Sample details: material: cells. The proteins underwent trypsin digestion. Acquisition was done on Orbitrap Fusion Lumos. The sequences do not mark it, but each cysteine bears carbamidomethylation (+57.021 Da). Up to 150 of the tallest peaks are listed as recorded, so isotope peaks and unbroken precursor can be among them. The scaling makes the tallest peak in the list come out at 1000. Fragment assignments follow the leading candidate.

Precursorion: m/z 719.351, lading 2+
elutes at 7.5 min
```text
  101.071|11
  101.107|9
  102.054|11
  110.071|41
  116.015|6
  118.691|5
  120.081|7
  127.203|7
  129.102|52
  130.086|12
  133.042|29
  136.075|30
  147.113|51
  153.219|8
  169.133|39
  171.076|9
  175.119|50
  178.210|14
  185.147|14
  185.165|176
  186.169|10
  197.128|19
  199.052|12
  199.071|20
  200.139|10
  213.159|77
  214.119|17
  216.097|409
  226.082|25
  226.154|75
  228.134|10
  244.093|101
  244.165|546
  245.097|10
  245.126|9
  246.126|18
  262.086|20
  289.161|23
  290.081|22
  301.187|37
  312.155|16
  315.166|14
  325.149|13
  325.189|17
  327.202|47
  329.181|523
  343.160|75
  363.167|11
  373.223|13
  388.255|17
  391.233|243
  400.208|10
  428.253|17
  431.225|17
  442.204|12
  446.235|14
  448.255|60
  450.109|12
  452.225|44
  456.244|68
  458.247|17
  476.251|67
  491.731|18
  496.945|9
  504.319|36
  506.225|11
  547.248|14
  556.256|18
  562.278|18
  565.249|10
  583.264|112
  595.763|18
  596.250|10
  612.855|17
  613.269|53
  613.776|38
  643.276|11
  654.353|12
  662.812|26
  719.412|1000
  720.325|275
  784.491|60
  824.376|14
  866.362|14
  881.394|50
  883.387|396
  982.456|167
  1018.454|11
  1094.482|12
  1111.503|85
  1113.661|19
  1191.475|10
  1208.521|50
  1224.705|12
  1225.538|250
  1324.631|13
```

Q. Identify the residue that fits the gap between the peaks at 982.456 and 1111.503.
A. The step is 129.047; glutamate (E) has residue mass 129.043 and matches it.

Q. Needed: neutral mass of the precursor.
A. 1436.687 Da, which is the difference m/z − 1.00728 multiplied by 2.

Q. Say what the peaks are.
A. y1 +R 175.119, y2 +N 289.161, y3 +Y 452.225, y4 +M 583.264, y6 +YH 883.387, y7 +V 982.456, y7(2+) 491.731, y8 +E 1111.503, y8(2+) 556.256, y9 +N 1225.538, y9(2+) 613.269, y10(2+) +V 662.812, b2 +LV 213.159, b3 +N 327.202, b4 +E 456.244, y6-NH3 866.362, y8-NH3 1094.482, y8-H2O(2+) 547.248, y9-NH3 1208.521, a2 185.165, a4 428.253, int. VNE-H2O 325.149, int. VNE 343.160, int. NEVY 506.225, immonium E 102.054, immonium H 110.071, immonium Y 136.075, a2 iso1 186.169, y9(2+) iso1 613.776

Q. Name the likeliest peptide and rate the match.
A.
1. LVNEVYHMYNR	0.99